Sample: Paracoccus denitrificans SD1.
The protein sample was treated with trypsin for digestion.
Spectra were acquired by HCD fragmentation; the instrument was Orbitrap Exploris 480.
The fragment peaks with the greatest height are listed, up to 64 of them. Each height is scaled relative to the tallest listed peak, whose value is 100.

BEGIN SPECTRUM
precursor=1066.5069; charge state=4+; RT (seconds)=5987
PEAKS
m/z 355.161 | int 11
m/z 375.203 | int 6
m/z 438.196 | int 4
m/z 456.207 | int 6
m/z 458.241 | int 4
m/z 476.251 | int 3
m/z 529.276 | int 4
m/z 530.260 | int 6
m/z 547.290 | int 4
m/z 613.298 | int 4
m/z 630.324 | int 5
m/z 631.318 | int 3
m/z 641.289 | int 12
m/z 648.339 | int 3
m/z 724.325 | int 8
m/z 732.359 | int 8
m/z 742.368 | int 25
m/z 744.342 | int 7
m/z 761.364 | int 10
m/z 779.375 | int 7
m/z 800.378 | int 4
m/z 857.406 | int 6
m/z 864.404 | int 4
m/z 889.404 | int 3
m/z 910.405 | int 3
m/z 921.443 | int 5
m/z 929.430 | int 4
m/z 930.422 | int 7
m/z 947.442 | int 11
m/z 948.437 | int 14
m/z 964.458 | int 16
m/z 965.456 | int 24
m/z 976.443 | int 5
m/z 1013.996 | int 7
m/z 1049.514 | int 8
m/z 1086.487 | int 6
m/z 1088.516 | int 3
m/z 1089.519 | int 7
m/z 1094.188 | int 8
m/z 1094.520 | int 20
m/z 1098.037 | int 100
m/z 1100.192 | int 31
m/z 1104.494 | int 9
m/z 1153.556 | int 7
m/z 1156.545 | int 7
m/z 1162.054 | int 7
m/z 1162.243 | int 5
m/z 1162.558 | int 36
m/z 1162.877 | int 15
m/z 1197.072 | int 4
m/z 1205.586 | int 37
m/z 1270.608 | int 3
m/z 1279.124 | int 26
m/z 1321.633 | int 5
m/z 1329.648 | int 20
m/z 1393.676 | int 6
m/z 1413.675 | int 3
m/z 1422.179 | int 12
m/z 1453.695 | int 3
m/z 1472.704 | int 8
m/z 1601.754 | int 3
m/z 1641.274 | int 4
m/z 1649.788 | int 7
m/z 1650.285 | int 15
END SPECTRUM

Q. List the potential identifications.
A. FNLTATMWPGAETGQTFSQPAVSLEDIQNRDDLHWMR
Estimated confidence: 99%

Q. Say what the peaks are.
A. int(PGAE) = 355.161; b(3) = 375.203; int(PGAET) = 456.207; b(4)-H2O = 458.241; b(4) = 476.251; b(5)-H2O = 529.276; b(5)-NH3 = 530.260; b(5) = 547.290; b(6)-H2O = 630.324; b(6)-NH3 = 631.318; b(6) = 648.339; y(18) 3+ = 732.359; y(5) = 742.368; b(7)-H2O = 761.364; b(7) = 779.375; y(6) = 857.406; y(13) 2+ = 864.404; y(23) 3+ = 929.430; b(8)-H2O = 947.442; y(24) 3+ = 948.437; y(15) 2+ = 964.458; b(8) = 965.456; y(16) 2+ = 1013.996; y(17) 2+ = 1049.514; y(18)-NH3 2+ = 1089.519; y(18) 2+ = 1098.037; y(29) 3+ = 1100.192; y(19)-NH3 2+ = 1153.556; y(19) 2+ = 1162.054; y(20)-NH3 2+ = 1197.072; y(20) 2+ = 1205.586; y(21)-NH3 2+ = 1270.608; y(21) 2+ = 1279.124; y(22) 2+ = 1329.648; y(23) 2+ = 1393.676; y(24)-NH3 2+ = 1413.675; y(24) 2+ = 1422.179; y(25) 2+ = 1472.704; y(29)-NH3 2+ = 1641.274; y(29) 2+ = 1649.788; y(29) 2+ isotope = 1650.285

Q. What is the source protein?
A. Na+/solute symporter (Pden_4552, A1BAS1), residues 304 to 340.

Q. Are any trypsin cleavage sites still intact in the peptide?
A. Uncut after R30; total 1.